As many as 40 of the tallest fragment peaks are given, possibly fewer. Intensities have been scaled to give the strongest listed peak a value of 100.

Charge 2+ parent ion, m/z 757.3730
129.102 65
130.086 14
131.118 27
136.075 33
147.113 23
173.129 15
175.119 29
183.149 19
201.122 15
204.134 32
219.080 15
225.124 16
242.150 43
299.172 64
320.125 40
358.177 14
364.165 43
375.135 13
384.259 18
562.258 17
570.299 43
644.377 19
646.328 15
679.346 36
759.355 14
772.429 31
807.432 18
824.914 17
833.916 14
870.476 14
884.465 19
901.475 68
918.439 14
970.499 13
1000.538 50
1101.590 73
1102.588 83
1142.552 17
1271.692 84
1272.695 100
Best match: (pyro)-QIFGDYKTTIC(cam)GK (0.99)
Modified residues: cyclisation to pyroglutamate on the N-terminus and carbamidomethylation on C11 | Formula: C68H104N16O21S | Calculated mass: 1512.7283 Da | Matched intensity: 28% | Bonds covered: 8 of 12 | Protein: Myelin proteolipid protein (Plp1, P60202) | Protein positions: 99-111 | Observed mass: 1512.731 Da
Identified fragments:
129.102 y1-H2O
364.165 y3
320.125 int FGD
679.346 y6
136.075 Imm-Y
204.134 y2
147.113 y1
807.432 y7
1142.552 y10
225.124 b2
130.086 y1-NH3
918.439 b8-H2O
970.499 y8
Another precursor seems to contribute: IQGLTVEQAEAVVR, 2+, precursor 756.92. Ions: y1 175.119, b2 242.150, b3 299.172, y7 772.429, y8 901.475, y9 1000.538, y10 1101.590, y12 1271.692

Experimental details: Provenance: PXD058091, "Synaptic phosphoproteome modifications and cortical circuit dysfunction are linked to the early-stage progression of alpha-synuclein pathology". Material from Mus musculus was analysed. The sample: strain: C57; material: sensorimotor cortex homogenate; treatment: alpha-synuclein preformed fibrils; time: 3 months post-injection; extract: phosphopeptide enrichment (PolyMAC). Protease for the digest: trypsin. Data were collected with HCD fragmentation on Orbitrap Fusion Lumos.